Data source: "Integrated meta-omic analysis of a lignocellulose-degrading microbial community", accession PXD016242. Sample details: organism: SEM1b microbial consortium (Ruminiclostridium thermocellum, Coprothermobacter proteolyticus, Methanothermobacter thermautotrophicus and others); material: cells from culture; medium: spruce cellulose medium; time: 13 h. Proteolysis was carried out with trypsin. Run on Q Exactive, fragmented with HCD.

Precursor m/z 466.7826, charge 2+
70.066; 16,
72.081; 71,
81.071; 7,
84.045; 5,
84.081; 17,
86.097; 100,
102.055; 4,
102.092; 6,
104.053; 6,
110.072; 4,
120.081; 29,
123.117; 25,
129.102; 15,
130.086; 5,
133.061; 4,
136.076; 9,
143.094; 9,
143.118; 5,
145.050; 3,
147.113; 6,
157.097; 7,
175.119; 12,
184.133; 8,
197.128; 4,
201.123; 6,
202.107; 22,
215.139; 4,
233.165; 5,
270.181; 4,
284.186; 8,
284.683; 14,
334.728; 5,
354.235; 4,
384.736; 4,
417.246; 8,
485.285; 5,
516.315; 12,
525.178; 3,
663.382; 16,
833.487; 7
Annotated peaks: 175.119 y1 +R | 663.382 y5 | 833.487 y7 +GL | 157.097 b2 +VG | 270.181 b3 +L | 417.246 b4 +F | 516.315 b5 +V | 129.102 a2 | 72.081 V immonium | 84.045 E-H2O immonium | 86.097 L/I immonium | 102.055 E immonium | 120.081 F immonium
What it could be:
1. VGLFVLER [99%]
Modified residues: none
Precursor mass error: +1.7 ppm
Cleavages seen: 6 of 7
Protein match: Colicin V production protein (Cthe_2712, A3DIY2)
Position in protein: 152-159
Neutral mass: 931.551 Da
Order not shown by the fragments: L6-E7